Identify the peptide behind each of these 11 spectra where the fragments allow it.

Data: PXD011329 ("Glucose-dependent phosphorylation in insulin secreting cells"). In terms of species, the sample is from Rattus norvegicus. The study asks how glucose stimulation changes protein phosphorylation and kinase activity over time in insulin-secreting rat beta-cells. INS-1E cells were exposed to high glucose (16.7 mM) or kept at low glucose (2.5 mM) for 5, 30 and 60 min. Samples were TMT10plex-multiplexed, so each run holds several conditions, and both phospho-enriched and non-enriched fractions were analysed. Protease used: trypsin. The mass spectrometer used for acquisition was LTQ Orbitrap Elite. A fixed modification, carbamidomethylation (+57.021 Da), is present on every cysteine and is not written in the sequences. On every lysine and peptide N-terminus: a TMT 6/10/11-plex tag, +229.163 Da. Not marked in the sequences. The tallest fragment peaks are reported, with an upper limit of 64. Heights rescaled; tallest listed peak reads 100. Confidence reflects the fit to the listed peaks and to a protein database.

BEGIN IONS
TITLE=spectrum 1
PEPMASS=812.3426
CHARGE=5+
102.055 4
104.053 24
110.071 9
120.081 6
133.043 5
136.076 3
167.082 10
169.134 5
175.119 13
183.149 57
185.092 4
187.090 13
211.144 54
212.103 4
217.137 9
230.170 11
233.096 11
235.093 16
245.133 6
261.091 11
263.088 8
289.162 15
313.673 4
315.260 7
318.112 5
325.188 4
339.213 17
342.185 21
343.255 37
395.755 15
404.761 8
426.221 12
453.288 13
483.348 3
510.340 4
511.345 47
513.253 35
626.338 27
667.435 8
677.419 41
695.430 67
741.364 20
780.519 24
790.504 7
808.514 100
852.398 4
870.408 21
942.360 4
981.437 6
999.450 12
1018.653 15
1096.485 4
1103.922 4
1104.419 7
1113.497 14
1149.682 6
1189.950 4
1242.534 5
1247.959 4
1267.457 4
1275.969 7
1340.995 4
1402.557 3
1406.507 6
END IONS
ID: unidentified

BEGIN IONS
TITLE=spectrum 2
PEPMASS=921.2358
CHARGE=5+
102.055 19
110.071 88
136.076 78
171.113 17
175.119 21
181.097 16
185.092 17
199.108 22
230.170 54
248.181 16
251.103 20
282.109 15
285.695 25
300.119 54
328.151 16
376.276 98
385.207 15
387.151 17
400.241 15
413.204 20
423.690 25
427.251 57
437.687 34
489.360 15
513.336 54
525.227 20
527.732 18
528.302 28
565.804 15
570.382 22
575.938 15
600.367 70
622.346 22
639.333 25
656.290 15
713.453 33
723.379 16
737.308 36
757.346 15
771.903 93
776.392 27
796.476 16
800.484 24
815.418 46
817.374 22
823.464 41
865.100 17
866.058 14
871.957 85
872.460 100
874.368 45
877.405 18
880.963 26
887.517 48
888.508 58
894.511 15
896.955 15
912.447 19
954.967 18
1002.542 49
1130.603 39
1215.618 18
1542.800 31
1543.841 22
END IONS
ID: unidentified

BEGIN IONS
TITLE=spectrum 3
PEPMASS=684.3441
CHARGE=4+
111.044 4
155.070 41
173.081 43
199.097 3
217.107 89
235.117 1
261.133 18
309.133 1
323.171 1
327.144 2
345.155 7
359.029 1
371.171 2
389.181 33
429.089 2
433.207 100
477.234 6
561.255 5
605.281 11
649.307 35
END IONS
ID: no confident match

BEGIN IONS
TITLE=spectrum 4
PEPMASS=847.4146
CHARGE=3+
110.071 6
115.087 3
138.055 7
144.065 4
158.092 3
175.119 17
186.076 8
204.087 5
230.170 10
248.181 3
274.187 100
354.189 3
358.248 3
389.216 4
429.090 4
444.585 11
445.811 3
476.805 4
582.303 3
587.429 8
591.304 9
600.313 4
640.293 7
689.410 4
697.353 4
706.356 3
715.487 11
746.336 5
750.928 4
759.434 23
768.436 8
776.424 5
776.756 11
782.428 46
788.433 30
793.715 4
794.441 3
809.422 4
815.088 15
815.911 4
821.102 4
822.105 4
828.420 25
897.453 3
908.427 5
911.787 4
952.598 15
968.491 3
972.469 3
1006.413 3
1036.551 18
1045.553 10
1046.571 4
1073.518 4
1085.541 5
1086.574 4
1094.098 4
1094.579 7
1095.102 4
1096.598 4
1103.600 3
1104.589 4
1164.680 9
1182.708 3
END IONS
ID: no confident match

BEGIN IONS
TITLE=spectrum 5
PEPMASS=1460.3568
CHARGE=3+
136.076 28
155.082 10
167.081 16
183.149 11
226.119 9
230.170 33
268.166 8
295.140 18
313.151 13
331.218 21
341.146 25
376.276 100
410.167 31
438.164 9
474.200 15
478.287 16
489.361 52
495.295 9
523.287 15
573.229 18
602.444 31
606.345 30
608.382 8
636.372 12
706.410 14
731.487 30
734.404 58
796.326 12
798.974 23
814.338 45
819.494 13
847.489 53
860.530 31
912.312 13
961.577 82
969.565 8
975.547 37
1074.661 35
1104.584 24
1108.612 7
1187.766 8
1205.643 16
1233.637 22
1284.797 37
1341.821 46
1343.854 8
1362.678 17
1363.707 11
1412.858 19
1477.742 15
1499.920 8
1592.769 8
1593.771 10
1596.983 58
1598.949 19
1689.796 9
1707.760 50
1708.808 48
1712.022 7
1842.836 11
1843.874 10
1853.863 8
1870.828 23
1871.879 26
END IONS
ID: not identified

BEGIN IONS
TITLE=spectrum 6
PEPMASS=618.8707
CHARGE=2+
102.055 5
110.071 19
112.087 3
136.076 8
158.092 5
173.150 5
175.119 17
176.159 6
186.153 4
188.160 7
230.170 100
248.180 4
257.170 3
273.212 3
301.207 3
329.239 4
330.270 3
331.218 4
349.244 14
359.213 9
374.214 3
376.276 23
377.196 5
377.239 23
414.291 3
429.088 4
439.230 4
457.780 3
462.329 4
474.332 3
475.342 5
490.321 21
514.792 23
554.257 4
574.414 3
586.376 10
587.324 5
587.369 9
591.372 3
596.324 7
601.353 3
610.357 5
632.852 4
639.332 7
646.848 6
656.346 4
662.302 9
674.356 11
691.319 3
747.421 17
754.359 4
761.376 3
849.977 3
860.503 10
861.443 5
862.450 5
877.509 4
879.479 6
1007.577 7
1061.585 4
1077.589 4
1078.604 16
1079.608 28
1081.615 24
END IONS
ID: FIDAANK
Chance of being right: 0.45
Assigned peaks:
mz,ion
230.170,cleaved tag
349.244,a_1+
374.214,y_5++
376.276,y_1+
377.239,b_1+
462.329,a_2+
490.321,b_2+
610.357,precursor-NH3++
747.421,b_5+
860.503,y_6+

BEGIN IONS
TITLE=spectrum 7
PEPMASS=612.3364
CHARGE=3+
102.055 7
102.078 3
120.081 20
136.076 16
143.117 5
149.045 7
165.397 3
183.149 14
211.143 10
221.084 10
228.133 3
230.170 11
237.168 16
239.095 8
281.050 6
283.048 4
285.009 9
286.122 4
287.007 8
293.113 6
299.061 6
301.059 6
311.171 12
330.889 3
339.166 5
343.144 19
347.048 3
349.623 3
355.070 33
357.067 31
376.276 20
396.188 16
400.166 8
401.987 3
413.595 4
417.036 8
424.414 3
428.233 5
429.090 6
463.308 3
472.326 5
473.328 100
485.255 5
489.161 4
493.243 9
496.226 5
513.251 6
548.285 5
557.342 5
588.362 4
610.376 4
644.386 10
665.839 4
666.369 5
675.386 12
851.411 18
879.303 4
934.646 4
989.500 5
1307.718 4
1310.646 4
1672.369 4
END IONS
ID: unknown

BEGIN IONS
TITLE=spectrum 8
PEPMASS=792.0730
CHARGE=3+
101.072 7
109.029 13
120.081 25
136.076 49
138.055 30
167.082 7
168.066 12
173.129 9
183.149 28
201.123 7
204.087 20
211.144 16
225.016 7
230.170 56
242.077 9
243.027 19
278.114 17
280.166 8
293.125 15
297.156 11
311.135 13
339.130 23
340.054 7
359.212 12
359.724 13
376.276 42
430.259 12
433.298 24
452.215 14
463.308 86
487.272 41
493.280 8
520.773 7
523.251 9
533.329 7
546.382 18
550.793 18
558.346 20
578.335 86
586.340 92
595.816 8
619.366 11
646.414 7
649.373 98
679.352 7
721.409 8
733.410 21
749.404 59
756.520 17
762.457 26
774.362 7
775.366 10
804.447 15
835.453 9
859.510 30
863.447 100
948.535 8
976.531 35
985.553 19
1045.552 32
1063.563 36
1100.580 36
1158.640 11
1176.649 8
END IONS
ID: no peptide assigned

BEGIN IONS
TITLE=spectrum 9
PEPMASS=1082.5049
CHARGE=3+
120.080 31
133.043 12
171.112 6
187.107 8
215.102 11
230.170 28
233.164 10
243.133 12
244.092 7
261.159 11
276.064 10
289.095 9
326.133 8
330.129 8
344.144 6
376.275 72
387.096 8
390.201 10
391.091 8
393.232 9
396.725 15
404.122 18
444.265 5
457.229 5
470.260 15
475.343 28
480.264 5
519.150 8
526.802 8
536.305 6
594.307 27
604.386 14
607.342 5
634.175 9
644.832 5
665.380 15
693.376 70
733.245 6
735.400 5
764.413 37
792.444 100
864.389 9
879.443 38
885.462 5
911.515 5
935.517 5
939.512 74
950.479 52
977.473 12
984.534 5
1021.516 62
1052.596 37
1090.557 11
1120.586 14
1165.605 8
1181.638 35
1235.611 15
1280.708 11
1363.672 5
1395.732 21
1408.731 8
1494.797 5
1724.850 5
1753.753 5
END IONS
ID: no reliable match

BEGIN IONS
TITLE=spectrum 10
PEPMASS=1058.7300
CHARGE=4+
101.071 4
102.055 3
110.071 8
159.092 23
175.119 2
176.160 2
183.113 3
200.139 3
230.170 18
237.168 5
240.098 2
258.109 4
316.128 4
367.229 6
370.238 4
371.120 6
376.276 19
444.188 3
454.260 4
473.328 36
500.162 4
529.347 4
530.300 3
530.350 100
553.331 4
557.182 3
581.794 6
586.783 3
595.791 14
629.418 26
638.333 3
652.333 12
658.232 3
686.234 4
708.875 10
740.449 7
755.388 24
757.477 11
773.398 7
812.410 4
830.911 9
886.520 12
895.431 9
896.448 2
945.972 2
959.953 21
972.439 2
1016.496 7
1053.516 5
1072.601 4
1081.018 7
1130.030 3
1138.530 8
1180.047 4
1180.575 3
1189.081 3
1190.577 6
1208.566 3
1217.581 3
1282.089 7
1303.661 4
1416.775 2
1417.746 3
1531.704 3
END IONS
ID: none found

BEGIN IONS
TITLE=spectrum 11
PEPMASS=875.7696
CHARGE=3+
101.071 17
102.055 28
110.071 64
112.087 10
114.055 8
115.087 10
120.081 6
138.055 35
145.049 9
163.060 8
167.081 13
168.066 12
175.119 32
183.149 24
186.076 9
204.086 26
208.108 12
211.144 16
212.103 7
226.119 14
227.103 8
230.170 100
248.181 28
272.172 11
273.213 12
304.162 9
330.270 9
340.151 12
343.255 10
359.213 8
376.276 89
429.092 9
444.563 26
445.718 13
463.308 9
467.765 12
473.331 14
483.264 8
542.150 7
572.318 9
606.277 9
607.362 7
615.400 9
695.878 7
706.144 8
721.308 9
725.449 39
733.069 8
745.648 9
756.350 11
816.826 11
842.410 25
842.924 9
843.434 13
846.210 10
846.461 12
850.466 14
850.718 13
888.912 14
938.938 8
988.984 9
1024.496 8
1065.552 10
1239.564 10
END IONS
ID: no peptide assigned